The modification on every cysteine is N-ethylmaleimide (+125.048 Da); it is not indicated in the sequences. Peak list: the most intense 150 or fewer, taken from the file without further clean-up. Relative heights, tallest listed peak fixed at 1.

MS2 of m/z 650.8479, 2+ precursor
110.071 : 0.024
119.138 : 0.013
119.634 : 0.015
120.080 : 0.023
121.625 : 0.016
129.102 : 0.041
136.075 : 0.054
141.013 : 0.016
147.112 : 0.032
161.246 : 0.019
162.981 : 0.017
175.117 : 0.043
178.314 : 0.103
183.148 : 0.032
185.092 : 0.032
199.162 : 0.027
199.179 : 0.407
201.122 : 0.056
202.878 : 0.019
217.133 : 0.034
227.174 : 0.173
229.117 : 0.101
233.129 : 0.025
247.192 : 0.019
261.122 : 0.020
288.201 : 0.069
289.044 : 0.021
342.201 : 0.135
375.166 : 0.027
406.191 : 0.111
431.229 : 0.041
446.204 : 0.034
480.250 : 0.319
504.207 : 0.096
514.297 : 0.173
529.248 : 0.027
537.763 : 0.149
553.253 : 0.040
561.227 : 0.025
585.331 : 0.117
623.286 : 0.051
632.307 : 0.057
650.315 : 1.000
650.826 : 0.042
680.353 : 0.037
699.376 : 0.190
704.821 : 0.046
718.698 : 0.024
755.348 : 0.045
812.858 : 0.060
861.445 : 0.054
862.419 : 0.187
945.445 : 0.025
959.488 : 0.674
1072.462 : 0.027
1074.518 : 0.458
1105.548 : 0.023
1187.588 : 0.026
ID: LIDPYNAPELR, near certain
PTMs: none; Chemical formula: C59H93N15O18; Explained intensity: 57%; Residues whose order the peaks leave open: P4-Y5, P8-E9
Identified fragments:
136.075	imm Y
175.117	y1
199.179	a2
201.122	internal-ID-28
227.174	b2
229.117	internal-ID
233.129	internal-PY-28
261.122	internal-PY
288.201	y2
342.201	b3
375.166	internal-PYN
446.204	internal-PYNA
480.250	y8^2
514.297	y4
529.248	y9-17^2
537.763	y9^2
585.331	y5
699.376	y6
959.488	y8
1074.518	y9
1187.588	y10

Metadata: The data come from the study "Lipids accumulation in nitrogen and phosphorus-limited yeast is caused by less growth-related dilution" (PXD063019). Species in the dataset: Yarrowia lipolytica and Rhodotorula toruloides. Cryomilled cells lysed in SDS, reduced, NEM-alkylated, methanol-chloroform precipitated, UPS2 spiked, LysC/trypsin digested, medium-pH reverse-phase fractionated into 24 fractions; label-free DDA on nLC-1200 with Orbitrap Fusion Lumos, 90-min gradient. Recorded for this sample: strain: IFO0880; material: cells; method: label-free data-dependent acquisition, Orbitrap Fusion Lumos. Protease: trypsin. Dissociation method: HCD.